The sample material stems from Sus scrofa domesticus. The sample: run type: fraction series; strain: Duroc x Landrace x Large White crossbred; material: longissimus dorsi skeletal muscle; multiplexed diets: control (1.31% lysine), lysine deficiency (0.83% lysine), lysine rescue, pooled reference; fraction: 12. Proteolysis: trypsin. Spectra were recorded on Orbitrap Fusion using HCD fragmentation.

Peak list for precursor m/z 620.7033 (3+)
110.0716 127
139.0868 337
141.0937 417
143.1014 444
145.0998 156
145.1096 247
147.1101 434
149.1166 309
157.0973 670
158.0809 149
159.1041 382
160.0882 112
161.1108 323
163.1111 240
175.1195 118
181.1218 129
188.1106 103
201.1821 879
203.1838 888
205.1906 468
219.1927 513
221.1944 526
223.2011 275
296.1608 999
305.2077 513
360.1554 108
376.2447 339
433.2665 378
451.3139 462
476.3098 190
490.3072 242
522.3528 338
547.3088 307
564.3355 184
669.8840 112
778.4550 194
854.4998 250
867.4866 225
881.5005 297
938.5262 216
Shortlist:
1. (itraq8)-QNK(itraq8)PFDAK(itraq8) (firm)
Modified residues: an iTRAQ 8-plex tag on the N-terminus, an iTRAQ 8-plex tag on K3 and an iTRAQ 8-plex tag on K8 | Molecular formula: C63[13C]21H138N21[15N]3O22 | Cleavages seen: 5 of 7 | Neutral mass: 1859.088 Da | Cleavage: one end was not made by the enzyme
Marked peaks: 451.3139 (y_1), 522.3528 (y_2), 881.5005 (y_5), 433.2665 (b_1), 547.3088 (b_2), 490.3072 (b_3^2+), 669.8840 (b_6^2+), 305.2077 (cleaved tag)